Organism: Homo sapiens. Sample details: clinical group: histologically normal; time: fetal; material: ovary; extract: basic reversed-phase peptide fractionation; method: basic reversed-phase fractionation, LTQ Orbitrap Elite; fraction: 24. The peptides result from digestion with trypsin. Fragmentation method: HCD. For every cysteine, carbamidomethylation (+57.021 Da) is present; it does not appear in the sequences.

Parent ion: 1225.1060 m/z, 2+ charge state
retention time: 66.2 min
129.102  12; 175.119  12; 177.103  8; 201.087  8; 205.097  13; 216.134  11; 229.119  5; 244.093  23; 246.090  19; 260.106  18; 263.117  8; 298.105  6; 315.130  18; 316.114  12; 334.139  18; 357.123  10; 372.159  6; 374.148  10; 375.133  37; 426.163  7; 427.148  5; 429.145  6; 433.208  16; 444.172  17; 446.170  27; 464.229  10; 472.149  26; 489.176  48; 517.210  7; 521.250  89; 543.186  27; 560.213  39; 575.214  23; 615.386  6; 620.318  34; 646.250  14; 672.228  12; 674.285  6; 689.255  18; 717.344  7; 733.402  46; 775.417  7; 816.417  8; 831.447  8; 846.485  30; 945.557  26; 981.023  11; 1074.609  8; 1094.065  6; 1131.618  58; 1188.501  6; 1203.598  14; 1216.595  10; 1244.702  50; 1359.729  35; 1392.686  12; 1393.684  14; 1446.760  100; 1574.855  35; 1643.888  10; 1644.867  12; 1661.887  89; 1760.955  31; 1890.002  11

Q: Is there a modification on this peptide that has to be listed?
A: Yes, as follows: carbamylation on the N-terminus.

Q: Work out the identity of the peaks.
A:
- y1, 175.119
- y4, 464.229
- y5, 521.250
- y6, 620.318
- y7, 733.402
- y8, 846.485
- y9, 945.557
- y11, 1131.618
- y12, 1244.702
- y13, 1359.729
- y14, 1446.760
- y15, 1574.855
- y16, 1661.887
- y16^2, 831.447
- y17, 1760.955
- y18, 1890.002
- y19^2, 981.023
- b2, 246.090
- b3, 374.148
- b4, 489.176
- b5, 560.213
- b6, 689.255
- y16-18, 1643.888
- y16-17, 1644.867
- b3-17, 357.123
- b4-17, 472.149
- b5-17, 543.186
- b6-17, 672.228
- prec-17^2, 1216.595
- AE internal, 201.087
- SK internal, 216.134
- EV internal, 229.119
- QD internal, 244.093
- MQ internal, 260.106
- DAE-18 internal, 298.105
- QDA internal, 315.130
- DAE internal, 316.114
- MQD internal, 375.133
- QDAE internal, 444.172
- MQDA internal, 446.170

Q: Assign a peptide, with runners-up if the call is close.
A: [Carbamyl]-AMQDAEVSKSDIGEVILVGGMTR, probability 0.99

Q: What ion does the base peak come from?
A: For m/z 1446.760, the assignment is y14: the last 14 residues (SDIGEVILVGGMTR), charge 1+.

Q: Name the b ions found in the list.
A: b2, b3, b4, b5 and b6.

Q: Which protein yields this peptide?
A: Stress-70 protein, mitochondrial (HSPA9, P38646), residues 369 to 391.